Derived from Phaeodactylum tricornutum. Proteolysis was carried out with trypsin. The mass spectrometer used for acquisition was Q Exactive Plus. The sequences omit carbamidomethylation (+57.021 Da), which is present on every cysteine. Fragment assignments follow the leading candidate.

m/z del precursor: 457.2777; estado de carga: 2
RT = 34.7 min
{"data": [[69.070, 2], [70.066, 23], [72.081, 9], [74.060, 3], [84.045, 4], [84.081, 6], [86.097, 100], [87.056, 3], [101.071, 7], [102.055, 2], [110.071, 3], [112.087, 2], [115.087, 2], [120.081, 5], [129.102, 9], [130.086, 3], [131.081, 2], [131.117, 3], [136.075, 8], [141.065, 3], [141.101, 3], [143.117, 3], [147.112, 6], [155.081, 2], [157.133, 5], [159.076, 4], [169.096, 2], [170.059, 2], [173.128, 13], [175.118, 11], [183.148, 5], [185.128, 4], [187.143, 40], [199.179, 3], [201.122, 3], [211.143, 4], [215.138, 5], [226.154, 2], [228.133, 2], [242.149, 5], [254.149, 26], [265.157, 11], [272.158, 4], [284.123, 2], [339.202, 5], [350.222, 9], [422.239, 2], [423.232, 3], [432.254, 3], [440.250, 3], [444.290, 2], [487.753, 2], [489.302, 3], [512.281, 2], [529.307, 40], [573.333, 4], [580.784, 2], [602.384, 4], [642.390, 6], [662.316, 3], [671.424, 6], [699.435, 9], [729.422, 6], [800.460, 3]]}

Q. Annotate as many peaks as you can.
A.
| m/z | ion |
|---|---|
| 175.118 | y1 +R |
| 432.254 | y4 +GVT |
| 529.307 | y5 +P |
| 265.157 | y5++ |
| 642.390 | y6 +L |
| 159.076 | b2 +GT |
| 272.158 | b3 +I |
| 512.281 | y5-NH3 |
| 141.065 | b2-H2O |
| 254.149 | b3-H2O |
| 131.081 | a2 |
| 155.081 | internal-PG |
| 173.128 | internal-VT-CO |
| 183.148 | internal-LP-CO |
| 187.143 | internal-TI-CO |
| 201.122 | internal-VT |
| 211.143 | internal-LP |
| 215.138 | internal-TI |
| 70.066 | imm(P) |
| 72.081 | imm(V) |
| 74.060 | imm(T) |
| 86.097 | imm(L/I) |
| 112.087 | imm(R-NH3) |

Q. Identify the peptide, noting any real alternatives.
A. GTILPGVTR
Estimated probability: 0.98

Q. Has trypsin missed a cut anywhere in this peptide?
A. Zero.